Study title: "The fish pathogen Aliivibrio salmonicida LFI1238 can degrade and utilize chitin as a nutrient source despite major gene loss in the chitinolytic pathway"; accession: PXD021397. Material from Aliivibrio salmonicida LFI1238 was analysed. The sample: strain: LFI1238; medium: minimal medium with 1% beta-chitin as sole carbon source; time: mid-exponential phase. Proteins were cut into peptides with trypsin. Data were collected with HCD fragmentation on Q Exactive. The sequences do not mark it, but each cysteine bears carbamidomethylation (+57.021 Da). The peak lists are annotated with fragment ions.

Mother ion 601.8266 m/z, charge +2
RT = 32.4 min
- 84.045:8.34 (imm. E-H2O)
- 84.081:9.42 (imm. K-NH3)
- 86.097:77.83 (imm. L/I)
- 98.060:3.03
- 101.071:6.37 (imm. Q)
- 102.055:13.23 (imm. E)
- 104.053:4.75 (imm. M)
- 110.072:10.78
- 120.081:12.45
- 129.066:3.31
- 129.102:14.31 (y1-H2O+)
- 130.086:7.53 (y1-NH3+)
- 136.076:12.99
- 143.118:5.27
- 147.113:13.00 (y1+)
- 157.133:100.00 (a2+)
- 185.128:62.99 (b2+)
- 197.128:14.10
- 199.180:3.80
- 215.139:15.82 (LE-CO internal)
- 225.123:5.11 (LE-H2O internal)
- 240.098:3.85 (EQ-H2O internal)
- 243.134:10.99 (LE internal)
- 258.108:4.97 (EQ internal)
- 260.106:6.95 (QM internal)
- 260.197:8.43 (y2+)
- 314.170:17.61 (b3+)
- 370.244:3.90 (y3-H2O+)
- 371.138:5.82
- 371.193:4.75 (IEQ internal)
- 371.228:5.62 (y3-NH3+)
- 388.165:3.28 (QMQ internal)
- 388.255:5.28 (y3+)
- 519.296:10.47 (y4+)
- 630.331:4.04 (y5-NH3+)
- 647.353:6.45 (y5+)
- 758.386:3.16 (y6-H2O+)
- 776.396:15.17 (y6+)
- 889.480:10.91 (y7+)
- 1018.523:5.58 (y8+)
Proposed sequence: ALEIEQMQLK
ID confidence: 99%
Formula: C52H91N13O17S
Monoisotopic mass: 1201.6377 Da
Explained intensity: 87%
Bonds covered: 8 of 9
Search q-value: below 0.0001
From protein: DNA-directed RNA polymerase subunit beta (rpoB, B6ENR3)
Species: Aliivibrio salmonicida